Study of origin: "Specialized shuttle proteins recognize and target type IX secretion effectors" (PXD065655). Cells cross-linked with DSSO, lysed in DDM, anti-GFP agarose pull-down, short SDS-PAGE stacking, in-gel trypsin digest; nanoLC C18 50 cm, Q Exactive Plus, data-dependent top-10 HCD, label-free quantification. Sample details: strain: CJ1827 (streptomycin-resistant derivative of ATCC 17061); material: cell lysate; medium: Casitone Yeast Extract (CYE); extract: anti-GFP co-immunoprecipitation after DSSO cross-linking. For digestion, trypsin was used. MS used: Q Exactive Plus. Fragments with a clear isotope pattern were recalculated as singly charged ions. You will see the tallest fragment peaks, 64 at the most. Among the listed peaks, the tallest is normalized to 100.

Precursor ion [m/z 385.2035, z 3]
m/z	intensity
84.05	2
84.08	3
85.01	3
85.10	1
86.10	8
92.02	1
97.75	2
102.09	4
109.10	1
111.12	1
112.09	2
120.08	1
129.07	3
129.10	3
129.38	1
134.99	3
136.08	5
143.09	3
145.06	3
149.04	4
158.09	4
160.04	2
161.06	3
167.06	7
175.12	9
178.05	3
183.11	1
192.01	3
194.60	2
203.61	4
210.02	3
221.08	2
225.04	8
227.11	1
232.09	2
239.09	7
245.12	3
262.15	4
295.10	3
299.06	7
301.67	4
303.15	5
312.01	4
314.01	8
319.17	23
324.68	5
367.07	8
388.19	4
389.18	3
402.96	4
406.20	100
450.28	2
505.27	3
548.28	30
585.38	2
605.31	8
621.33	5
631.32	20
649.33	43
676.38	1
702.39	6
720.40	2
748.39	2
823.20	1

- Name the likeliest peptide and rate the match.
  YRIDTVSGSR
Confidence: very strong, 99%

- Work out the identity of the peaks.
  175.12 -> y1; 262.15 -> y2; 319.17 -> y3; 406.20 -> y4; 203.61 -> y4++; 505.27 -> y5; 548.28 -> b4; 649.33 -> b5; 748.39 -> b6; 158.09 -> y1-NH3; 245.12 -> y2-NH3; 388.19 -> y4-H2O; 389.18 -> y4-NH3; 194.60 -> y4-H2O++; 303.15 -> b2-NH3; 631.32 -> b5-H2O; 621.33 -> a5; 720.40 -> a6; 145.06 -> internal-SG; 232.09 -> internal-SGS; 86.10 -> imm. L/I; 112.09 -> imm. R-NH3; 136.08 -> imm. Y

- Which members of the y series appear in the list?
  y1, y2, y3, y4 and y5.

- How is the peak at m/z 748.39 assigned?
  Peak m/z 748.39 -> b6: the first 6 residues (YRIDTV), charge 1+.

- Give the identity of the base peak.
  The m/z 406.20 peak is y4, meaning the last 4 residues (SGSR), charge 1+.